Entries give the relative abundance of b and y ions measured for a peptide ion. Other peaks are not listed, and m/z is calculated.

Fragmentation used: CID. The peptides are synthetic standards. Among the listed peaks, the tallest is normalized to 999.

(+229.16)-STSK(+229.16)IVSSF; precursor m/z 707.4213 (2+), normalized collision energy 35
- 253.1183   10 "y2"
- 317.2022   50 "b1"
- 418.2499   110 "b2"
- 431.7736   310 "b4++"
- 488.3156   529 "b5++"
- 505.2820   30 "b3"
- 537.8498   999 "b6++"
- 549.3239   10 "y8++"
- 581.3658   749 "b7++"
- 624.8818   400 "b8++"
- 862.5399   30 "b4"
- 909.5607   40 "y6"
- 975.6239   40 "b5"
- 996.5927   50 "y7"
- 1074.6923   40 "b6"
- 1097.6404   90 "y8"

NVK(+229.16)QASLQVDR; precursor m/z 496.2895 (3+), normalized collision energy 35
- 175.1190   90 "y1"
- 195.1108   10 "y3++"
- 214.1186   130 "b2"
- 259.1401   30 "y4++"
- 286.1919   210 "b3++"
- 290.1459   60 "y2"
- 315.6821   20 "y5++"
- 350.2212   250 "b4++"
- 359.1981   50 "y6++"
- 385.7397   519 "b5++"
- 389.2143   200 "y3"
- 394.7167   60 "y7++"
- 429.2558   230 "b6++"
- 458.7460   180 "y8++"
- 485.7978   470 "b7++"
- 517.2729   290 "y4"
- 549.8271   150 "b8++"
- 571.3765   180 "b3"
- 599.3613   110 "b9++"
- 630.3569   330 "y5"
- 637.3749   999 "y9++"
- 656.8748   170 "b10++"
- 686.9091   30 "y10++"
- 699.4351   40 "b4"
- 717.3890   789 "y6"
- 770.4722   50 "b5"
- 788.4261   250 "y7"
- 857.5042   10 "b6"
- 916.4847   80 "y8"

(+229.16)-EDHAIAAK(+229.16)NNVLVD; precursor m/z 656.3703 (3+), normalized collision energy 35
- 306.1530   143 "b3++"
- 341.6715   238 "b4++"
- 398.2136   285 "b5++"
- 433.7321   333 "b6++"
- 469.2507   143 "b7++"
- 474.2397   95 "b2"
- 611.2986   95 "b3"
- 647.8796   190 "b8++"
- 682.3358   95 "b4"
- 704.9011   190 "b9++"
- 761.9225   285 "b10++"
- 795.4199   48 "b5"
- 811.4567   999 "b11++"
- 867.9988   571 "b12++"
- 1172.6836   48 "y9"

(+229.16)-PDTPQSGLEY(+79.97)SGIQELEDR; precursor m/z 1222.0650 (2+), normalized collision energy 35
- 419.1885   40 "y3"
- 442.2499   999 "b2"
- 523.7593   30 "y9++"
- 532.2725   160 "y4"
- 543.2976   360 "b3"
- 640.3503   50 "b4"
- 645.2741   10 "y10++"
- 661.3151   80 "y5"
- 709.7954   10 "y11++"
- 766.3375   20 "y12++"
- 768.4089   230 "b5"
- 789.3737   190 "y6"
- 838.3642   50 "y14++"
- 855.4410   170 "b6"
- 902.4578   80 "y7"
- 912.4624   140 "b7"
- 950.9199   10 "y16++"
- 959.4792   210 "y8"
- 1001.4437   40 "y17++"
- 1025.5465   230 "b8"
- 1046.5112   220 "y9"
- 1058.9572   40 "y18++"
- 1154.5891   559 "b9"
- 1289.5409   300 "y10"
- 1397.6188   150 "b10"
- 1418.5835   60 "y11"
- 1484.6508   70 "b11"
- 1531.6676   80 "y12"
- 1541.6722   60 "b12"
- 1588.6891   260 "y13"
- 1654.7563   160 "b13"
- 1675.7211   220 "y14"
- 1782.8148   110 "b14"
- 1803.7797   100 "y15"
- 1900.8324   440 "y16"
- 1911.8574   90 "b15"

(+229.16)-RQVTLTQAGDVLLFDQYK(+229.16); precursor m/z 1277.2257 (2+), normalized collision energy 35
- 376.2757   70 "y1"
- 386.2713   10 "b1"
- 539.3391   80 "y2"
- 613.3983   10 "b3"
- 650.3646   260 "b10++"
- 667.3976   629 "y3"
- 699.8987   20 "b11++"
- 714.4460   10 "b4"
- 756.4408   50 "b12++"
- 782.4246   140 "y4"
- 813.4404   20 "y12++"
- 827.5300   60 "b5"
- 886.5170   10 "b14++"
- 928.5778   50 "b6"
- 929.4930   190 "y5"
- 944.0305   170 "b15++"
- 1008.0598   70 "b16++"
- 1020.5644   10 "y16++"
- 1042.5770   160 "y6"
- 1056.6364   80 "b7"
- 1089.5914   60 "b17++"
- 1127.6735   80 "b8"
- 1155.6611   130 "y7"
- 1184.6949   70 "b9"
- 1254.7295   789 "y8"
- 1299.7218   909 "b10"
- 1369.7565   40 "y9"
- 1398.7903   80 "b11"
- 1426.7780   110 "y10"
- 1497.8151   110 "y11"
- 1511.8743   140 "b12"
- 1624.9584   180 "b13"
- 1625.8737   120 "y12"
- 1726.9213   80 "y13"
- 1772.0267   110 "b14"
- 1840.0054   40 "y14"
- 1887.0537   999 "b15"
- 1941.0531   30 "y15"